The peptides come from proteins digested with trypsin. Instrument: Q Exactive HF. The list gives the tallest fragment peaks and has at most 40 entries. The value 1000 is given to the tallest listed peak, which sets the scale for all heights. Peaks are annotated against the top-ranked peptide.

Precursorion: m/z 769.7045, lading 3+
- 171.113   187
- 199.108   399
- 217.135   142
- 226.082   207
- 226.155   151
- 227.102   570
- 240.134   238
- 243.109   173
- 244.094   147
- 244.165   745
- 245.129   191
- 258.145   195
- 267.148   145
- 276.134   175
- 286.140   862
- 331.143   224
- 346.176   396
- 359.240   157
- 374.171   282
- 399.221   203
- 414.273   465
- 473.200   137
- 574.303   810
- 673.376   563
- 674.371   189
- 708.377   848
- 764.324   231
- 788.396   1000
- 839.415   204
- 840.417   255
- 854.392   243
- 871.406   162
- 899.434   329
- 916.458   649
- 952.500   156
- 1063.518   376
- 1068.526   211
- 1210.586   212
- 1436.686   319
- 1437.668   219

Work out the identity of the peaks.
171.11 (int(GL)); 199.11 (int(TP)); 226.08 (int(EN-H2O)); 226.16 (y2-H2O); 227.10 (int(PE)); 243.11 (int(NQ)); 244.09 (int(EN)); 244.17 (y2); 258.15 (a3); 276.13 (int(FQ)); 286.14 (b3); 331.14 (int(C(cam)K(ac))); 374.17 (int(PEF)); 399.22 (b4); 414.27 (y3); 473.20 (int(ENQT)); 574.30 (y4); 673.38 (y5); 764.32 (int(PEFFQD)); 788.40 (y6); 854.39 (b8-NH3); 871.41 (b8); 899.43 (y7-NH3); 916.46 (y7); 1063.52 (y8); 1210.59 (y9); 1436.69 (y11)

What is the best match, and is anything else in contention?
DGLLENQTPEFFQDVC(cam)K(ac)PK (0.99)

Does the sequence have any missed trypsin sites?
There are none.